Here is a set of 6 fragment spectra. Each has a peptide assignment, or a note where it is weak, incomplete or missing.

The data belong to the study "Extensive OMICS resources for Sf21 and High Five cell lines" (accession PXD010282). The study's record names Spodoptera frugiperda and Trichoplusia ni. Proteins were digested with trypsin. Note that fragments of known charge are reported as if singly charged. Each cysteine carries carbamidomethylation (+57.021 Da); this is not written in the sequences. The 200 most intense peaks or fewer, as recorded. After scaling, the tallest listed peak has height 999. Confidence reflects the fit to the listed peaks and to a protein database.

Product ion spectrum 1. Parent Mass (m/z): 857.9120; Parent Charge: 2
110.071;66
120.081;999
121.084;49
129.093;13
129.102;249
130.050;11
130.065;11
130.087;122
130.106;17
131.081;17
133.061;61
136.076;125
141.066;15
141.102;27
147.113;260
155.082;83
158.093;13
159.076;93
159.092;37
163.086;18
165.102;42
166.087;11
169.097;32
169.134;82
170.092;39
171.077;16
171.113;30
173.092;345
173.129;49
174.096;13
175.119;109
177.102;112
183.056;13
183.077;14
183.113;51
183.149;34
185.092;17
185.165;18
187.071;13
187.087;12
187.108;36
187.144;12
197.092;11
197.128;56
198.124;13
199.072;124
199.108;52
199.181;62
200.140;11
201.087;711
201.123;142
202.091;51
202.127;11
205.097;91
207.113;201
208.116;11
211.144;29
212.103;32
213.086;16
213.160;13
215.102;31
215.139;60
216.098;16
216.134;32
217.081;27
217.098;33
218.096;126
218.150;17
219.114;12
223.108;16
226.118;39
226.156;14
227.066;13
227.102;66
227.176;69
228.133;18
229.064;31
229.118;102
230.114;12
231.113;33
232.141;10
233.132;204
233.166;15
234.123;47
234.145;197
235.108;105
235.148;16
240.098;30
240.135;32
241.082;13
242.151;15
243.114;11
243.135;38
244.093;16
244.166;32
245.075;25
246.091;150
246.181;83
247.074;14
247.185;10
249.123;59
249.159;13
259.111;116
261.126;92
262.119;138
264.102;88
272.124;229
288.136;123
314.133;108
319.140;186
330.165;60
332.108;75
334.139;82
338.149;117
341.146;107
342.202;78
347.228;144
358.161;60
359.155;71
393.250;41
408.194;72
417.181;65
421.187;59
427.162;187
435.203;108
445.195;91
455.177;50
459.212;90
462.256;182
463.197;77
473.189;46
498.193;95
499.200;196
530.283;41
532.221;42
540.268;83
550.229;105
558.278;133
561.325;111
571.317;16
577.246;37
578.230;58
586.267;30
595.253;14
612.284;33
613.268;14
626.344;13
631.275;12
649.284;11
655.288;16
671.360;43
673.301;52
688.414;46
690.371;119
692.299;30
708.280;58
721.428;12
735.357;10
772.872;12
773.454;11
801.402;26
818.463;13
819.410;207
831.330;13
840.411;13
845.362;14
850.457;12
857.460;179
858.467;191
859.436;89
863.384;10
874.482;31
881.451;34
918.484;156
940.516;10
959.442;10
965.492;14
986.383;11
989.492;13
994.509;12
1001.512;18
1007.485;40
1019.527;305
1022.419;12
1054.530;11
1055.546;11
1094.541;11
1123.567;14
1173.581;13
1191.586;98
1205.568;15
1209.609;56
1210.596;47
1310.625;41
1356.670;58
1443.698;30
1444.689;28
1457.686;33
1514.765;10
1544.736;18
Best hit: AEASFW[+3.9949]TVEEVDLSK (confidence 90%)
Explained intensity: 48%; Residues the ladder does not order: A1-E2
Ions assigned: imm. F (120.081); imm. F M+1 (121.084); y(1)-H2O (129.102); y(1)-NH3 (130.087); internal-AS-CO (131.081); internal-AS-H2O (141.066); y(1) (147.113); internal-AS (159.076); imm. W (159.092); a(2) (173.092); internal-TV-CO (173.129); a(2) M+1 (174.096); b(2)-H2O (183.077); internal-TV-H2O (183.113); internal-VD-CO (187.108); b(2) (201.087); internal-TV (201.123); b(2) M+1 (202.091); internal-TV M+1 (202.127); internal-SF-CO (207.113); internal-SF-CO M+1 (208.116); internal-VD (215.102); y(2)-H2O (216.134); internal-SF-H2O (217.098); internal-VE (229.118); y(2) (234.145); internal-SF (235.108); y(2) M+1 (235.148); b(3) (272.124); internal-TVE (330.165); internal-FW[+3.9949] (338.149); b(4)-H2O (341.146); y(3) (347.228); internal-VEE (358.161); b(4) (359.155); internal-TVEE (459.212); y(4) (462.256); internal-EEVD (473.189); y(5) (561.325); y(6) (690.371); y(7)-H2O (801.402); y(7) (819.410); y(8) (918.484); y(9)-H2O (1001.512); y(9) (1019.527); y(10)-H2O (1191.586); y(10) (1209.609); y(11) (1356.670); y(12) (1443.698); y(12) M+1 (1444.689)

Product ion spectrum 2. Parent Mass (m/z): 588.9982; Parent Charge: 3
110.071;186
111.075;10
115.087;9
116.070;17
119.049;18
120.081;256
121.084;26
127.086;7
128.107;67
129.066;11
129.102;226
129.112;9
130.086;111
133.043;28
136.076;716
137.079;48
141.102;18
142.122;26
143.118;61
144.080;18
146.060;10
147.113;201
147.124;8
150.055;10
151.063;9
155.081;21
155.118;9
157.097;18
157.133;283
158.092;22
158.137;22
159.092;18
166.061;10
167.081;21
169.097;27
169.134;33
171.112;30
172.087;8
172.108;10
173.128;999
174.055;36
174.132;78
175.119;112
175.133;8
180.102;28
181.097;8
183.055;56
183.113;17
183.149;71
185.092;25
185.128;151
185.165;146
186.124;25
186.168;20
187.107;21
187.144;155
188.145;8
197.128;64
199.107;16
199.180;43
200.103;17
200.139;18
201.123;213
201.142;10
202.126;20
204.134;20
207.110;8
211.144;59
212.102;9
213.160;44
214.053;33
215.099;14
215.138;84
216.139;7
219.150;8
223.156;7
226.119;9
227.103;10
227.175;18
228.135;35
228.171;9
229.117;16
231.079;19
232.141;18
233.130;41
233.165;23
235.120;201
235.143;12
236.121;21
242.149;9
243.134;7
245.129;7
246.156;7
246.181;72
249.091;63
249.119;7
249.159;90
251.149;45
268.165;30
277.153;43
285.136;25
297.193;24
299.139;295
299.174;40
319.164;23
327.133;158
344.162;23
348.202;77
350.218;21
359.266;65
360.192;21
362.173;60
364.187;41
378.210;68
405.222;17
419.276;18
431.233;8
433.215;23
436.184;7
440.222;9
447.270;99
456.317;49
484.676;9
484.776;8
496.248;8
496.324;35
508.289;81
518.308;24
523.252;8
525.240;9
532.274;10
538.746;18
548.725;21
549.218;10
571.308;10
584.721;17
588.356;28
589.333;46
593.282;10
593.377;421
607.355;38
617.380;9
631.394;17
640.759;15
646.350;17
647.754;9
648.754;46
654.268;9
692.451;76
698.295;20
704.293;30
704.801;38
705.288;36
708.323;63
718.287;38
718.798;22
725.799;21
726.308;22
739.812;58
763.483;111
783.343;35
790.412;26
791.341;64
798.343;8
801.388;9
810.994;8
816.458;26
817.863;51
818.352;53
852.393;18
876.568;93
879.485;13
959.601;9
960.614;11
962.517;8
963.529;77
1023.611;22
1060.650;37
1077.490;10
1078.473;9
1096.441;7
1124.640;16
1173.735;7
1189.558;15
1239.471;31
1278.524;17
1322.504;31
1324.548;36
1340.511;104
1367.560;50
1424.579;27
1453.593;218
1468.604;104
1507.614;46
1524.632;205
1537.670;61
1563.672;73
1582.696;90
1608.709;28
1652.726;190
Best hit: SIYYLTM[+15.9949]LAVPHLVK via the M+1 peak (confidence 99%)
Explained intensity: 40%; Residues the ladder does not order: S1-I2, Y4-L5
Ions assigned: imm. H (110.071); imm. H M+1 (111.075); y(1)-H2O (129.102); y(1)-NH3 (130.086); imm. Y (136.076); imm. Y M+1 (137.079); y(1) (147.113); a(2) (173.128); a(2) M+1 (174.132); b(2)-H2O (183.113); b(2) (201.123); b(2) M+1 (202.126); y(2)-H2O (228.171); y(2) (246.181); internal-AVP (268.165); y(5) 2+ (297.193); internal-LTM[+15.9949]-H2O (344.162); internal-PHL (348.202); internal-HLV (350.218); y(3) (359.266); internal-LTM[+15.9949] (362.173); b(3) (364.187); internal-AVPH (405.222); internal-M[+15.9949]LAV (431.233); internal-TM[+15.9949]LA (433.215); internal-VPHL (447.270); y(4) (496.324); internal-YLTM[+15.9949] (525.240); y(5) (593.377); y(6) (692.451); y(7) (763.483); y(8) (876.568); y(9)-CH4SO (959.601); y(9) (1023.611); y(10)-CH4SO (1060.650); y(10) (1124.640); y(11)-CH4SO (1173.735)

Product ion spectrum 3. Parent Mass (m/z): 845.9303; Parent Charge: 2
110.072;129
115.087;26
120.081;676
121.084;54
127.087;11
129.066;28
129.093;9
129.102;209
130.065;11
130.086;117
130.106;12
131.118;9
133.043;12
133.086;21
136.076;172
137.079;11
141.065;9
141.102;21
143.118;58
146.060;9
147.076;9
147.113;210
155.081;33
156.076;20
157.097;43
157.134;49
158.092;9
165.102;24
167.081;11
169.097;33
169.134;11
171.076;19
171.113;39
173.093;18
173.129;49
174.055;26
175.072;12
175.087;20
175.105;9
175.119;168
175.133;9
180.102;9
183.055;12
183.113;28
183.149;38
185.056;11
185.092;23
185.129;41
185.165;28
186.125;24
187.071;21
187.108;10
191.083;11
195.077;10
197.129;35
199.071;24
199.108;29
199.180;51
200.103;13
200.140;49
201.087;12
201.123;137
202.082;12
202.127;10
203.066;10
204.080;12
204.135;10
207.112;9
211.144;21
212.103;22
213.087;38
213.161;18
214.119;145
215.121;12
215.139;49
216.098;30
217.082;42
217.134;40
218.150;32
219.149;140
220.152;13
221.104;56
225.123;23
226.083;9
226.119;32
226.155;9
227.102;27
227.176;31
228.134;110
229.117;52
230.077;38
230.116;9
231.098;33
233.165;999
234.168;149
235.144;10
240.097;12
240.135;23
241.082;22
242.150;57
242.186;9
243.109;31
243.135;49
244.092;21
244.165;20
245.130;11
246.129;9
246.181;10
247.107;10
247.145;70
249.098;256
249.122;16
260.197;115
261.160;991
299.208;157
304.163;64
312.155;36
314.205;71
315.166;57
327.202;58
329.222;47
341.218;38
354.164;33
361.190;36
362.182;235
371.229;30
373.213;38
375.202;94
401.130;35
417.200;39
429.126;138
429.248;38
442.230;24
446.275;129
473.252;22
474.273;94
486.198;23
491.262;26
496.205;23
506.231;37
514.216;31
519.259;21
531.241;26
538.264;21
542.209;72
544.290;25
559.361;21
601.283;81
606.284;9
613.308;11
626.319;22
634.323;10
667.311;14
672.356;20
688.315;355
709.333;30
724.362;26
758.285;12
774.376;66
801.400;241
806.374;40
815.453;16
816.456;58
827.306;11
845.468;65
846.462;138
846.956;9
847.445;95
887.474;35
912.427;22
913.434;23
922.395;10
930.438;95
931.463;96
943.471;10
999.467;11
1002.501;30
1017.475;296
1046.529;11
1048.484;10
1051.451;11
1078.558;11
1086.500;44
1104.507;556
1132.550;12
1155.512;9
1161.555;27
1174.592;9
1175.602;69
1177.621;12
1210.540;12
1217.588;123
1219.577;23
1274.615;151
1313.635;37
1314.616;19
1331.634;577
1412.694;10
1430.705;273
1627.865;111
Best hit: IFVGGLSSEISD[-18.0106]DEIK (confidence 40%); alternatively IFVGGLSSEISDD[-18.0106]EIK (confidence 35%); alternatively IFVGGLSSEISDDE[-18.0106]IK (confidence 10%)
The site of the modification is ambiguous.
Ions assigned under the best match: imm. F (120.081); imm. F M+1 (121.084); y(1)-H2O (129.102); y(1)-NH3 (130.086); y(1)-H2O M+1 (130.106); internal-GL-CO (143.118); internal-SS-CO (147.076); y(1) (147.113); internal-VG (157.097); internal-GL (171.113); internal-LS-CO (173.129); internal-SS (175.072); internal-LS-H2O (183.113); internal-SD[-18.0106] (185.056); internal-SE-H2O (199.071); internal-LS (201.123); internal-LS M+1 (202.127); internal-VGG (214.119); internal-VGG M+1 (215.121); internal-EI-CO (215.139); internal-SE (217.082); internal-FV-CO (219.149); internal-FV-CO M+1 (220.152); internal-EI-H2O (225.123); internal-GGL (228.134); a(2) (233.165); a(2) M+1 (234.168); y(2)-H2O (242.186); internal-EI (243.135); internal-FV (247.145); y(2) (260.197); b(2) (261.160); internal-GGLS (315.166); internal-VGGL (327.202); internal-FVGG (361.190); y(3)-H2O (371.229); internal-LSSE (417.200); internal-SD[-18.0106]DE (429.126); a(5) (446.275); b(5) (474.273); y(5) (601.283); y(6) (688.315); y(7) (801.400); y(8)-H2O (912.427); y(8)-H2O M+1 (913.434); y(8) (930.438); y(9)-H2O (999.467); y(9) (1017.475); y(10)-H2O (1086.500); y(10) (1104.507); y(11) (1217.588); y(12) (1274.615); y(13)-H2O (1313.635); y(13)-NH3 (1314.616); y(13) (1331.634); y(14)-H2O (1412.694); y(14) (1430.705)

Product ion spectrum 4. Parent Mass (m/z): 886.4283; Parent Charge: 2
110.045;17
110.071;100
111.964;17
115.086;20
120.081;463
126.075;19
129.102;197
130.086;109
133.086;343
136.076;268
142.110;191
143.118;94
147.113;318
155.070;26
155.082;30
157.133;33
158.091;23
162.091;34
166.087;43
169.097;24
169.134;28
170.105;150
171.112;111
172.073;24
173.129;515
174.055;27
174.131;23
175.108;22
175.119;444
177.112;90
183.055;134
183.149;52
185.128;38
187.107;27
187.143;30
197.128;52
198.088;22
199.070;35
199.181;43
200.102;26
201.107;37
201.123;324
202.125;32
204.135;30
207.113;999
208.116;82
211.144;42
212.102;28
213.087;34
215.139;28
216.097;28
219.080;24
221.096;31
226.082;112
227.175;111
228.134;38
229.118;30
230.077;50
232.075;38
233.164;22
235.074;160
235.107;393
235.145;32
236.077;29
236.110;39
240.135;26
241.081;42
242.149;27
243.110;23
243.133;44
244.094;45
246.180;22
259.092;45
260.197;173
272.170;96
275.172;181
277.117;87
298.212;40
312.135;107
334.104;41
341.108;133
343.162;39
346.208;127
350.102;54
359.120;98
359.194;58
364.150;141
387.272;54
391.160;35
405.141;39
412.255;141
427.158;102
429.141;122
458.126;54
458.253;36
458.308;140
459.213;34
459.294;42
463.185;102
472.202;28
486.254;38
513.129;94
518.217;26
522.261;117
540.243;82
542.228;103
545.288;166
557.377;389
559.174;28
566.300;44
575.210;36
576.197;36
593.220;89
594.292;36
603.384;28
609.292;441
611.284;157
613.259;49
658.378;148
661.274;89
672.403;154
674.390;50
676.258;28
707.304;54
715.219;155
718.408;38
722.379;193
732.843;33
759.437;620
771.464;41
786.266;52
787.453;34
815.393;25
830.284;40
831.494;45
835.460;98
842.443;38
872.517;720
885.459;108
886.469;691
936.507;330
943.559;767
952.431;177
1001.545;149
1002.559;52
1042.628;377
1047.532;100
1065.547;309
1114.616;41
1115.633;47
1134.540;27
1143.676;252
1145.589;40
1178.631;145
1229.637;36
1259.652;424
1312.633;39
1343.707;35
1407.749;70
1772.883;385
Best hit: SFENDLETLLSM[+15.9949]DIK via the M+1 peak (confidence 99%)
Explained intensity: 30%; Residues the ladder does not order: S1-F2, N4-D5, M12-D13
Ions assigned: imm. F (120.081); y(1)-H2O (129.102); y(1)-NH3 (130.086); y(1) (147.113); a(2) (207.113); a(2) M+1 (208.116); b(2) (235.107); b(2) M+1 (236.110); y(2) (260.197); internal-END-H2O (341.108); internal-NDL (343.162); internal-SM[+15.9949]D (350.102); internal-END (359.120); b(3) (364.150); internal-FEN (391.160); internal-LSM[+15.9949]D (463.185); internal-ENDL (472.202); y(4) (522.261); b(5)-H2O (575.210); b(5)-NH3 (576.197); b(5) (593.220); y(5) (609.292); y(6)-CH4SO (658.378); y(6) (722.379); y(7)-CH4SO (771.464); y(7) (835.460); y(8) (936.507); y(9)-CH4SO (1001.545); y(9)-H2O (1047.532); y(9) (1065.547); y(10) (1178.631); y(12)-CH4SO (1343.707)

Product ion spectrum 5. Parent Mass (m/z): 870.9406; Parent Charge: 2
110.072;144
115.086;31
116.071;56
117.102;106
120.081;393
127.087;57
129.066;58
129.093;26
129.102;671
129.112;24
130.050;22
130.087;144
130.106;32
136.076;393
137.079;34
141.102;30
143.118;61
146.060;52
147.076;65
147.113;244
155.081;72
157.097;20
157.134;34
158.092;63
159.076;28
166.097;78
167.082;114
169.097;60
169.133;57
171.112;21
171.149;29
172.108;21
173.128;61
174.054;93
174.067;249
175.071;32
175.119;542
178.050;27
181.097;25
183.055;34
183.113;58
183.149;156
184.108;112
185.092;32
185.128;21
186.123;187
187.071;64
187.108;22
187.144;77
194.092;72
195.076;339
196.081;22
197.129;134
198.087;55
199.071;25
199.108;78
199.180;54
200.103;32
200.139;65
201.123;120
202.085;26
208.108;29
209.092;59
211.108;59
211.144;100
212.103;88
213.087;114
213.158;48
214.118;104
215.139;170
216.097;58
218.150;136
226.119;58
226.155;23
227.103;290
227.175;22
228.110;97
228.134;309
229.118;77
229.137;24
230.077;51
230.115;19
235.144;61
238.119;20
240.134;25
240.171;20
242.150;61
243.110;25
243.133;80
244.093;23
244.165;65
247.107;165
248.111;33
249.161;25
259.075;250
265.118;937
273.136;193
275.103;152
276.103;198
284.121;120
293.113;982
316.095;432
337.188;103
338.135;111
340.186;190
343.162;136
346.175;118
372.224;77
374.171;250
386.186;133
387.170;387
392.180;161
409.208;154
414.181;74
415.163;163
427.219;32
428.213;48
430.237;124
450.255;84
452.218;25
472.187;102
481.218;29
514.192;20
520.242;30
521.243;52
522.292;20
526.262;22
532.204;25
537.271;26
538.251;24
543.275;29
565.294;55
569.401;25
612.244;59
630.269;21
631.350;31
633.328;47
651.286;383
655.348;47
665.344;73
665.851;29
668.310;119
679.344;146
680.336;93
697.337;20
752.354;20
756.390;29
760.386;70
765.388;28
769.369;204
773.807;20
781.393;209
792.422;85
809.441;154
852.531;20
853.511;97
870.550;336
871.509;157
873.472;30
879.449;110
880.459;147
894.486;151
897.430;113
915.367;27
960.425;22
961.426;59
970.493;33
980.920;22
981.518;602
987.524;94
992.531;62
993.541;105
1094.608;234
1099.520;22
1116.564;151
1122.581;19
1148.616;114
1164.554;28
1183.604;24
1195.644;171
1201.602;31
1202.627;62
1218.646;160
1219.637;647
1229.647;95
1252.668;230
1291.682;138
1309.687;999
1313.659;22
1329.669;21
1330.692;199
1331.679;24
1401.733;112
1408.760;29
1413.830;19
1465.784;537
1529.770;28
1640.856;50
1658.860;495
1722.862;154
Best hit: QM[+15.9949]GVGGTISLLW[+31.9898]FQR (confidence 85%); alternatively none of these (confidence 15%)
Explained intensity: 27%; Residues the ladder does not order: Q1-M2, W12-Q14
Ions assigned: imm. F (120.081); imm. R (129.112); y(1)-NH3 (158.092); y(1) (175.119); internal-GGT-H2O (198.087); b(2)-CH4SO (212.103); internal-GVG (214.118); internal-GGT (216.097); b(2)-NH3 (259.075); b(2) (276.103); b(3)-NH3 (316.095); b(4)-H2O (414.181); b(4)-NH3 (415.163); b(5)-NH3 (472.187); y(4)-NH3 (651.286); y(11) 2+ (655.348); y(4) (668.310); y(5) (781.393); y(6) (894.486); y(7) (981.518); y(8) (1094.608); y(9) (1195.644); y(10) (1252.668); y(11)-H2O (1291.682); y(11) (1309.687); y(12) (1408.760); y(13) (1465.784)

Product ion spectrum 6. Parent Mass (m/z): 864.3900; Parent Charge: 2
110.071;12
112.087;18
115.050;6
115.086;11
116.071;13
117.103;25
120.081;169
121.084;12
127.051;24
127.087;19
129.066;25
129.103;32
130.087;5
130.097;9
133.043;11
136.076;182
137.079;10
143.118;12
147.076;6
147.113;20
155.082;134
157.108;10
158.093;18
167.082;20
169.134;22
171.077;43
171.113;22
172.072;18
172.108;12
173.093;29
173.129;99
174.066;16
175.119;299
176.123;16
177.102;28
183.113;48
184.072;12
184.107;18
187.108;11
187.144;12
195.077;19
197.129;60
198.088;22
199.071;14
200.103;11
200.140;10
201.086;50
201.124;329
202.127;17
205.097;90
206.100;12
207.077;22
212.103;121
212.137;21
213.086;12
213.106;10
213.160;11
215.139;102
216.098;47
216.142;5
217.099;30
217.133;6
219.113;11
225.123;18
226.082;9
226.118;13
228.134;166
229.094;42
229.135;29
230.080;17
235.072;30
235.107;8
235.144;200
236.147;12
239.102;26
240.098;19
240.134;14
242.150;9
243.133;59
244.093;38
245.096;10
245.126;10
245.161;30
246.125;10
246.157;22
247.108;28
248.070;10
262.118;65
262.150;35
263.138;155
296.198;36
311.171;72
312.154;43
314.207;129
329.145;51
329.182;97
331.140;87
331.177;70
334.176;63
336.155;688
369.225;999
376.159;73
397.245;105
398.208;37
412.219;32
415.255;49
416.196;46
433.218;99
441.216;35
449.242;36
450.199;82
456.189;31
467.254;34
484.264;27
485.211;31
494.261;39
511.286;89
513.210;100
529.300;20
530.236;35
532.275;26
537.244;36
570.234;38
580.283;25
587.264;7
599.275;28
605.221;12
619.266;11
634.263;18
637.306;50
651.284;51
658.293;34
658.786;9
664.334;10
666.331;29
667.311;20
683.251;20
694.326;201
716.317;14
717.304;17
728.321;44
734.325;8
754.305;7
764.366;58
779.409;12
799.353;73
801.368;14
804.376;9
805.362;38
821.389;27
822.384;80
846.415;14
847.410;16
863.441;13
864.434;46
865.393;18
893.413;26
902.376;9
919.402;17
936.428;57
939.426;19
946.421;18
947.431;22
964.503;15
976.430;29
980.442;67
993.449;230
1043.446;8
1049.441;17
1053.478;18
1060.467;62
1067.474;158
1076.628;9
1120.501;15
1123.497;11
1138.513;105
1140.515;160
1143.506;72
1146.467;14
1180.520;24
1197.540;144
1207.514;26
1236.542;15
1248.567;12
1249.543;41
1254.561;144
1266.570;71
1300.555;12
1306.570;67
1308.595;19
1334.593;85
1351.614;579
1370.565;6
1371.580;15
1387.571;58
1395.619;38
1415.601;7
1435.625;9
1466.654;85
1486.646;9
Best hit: GAVQYM[+15.9949]NFAEDDPPR via the M+2 peak (confidence 90%)
Explained intensity: 22%; Residues the ladder does not order: G1-A2
Ions assigned: imm. R-NH3 (112.087); imm. F (120.081); imm. F M+1 (121.084); b(2) (129.066); imm. Y (136.076); imm. Y M+1 (137.079); y(1)-H2O (157.108); y(1)-NH3 (158.093); y(1) (175.119); y(1) M+1 (176.123); a(3) (200.140); b(3) (228.134); b(3) M+1 (229.135); y(3) (369.225); y(5) (599.275); y(6) (728.321); y(7) (799.353); y(8) (946.421); y(8) M+1 (947.431); y(9)-NH3 (1043.446); y(9) (1060.467); y(10)-CH4SO (1143.506); y(10) (1207.514); y(11)-CH4SO (1306.570); y(11) (1370.565); y(11) M+1 (1371.580)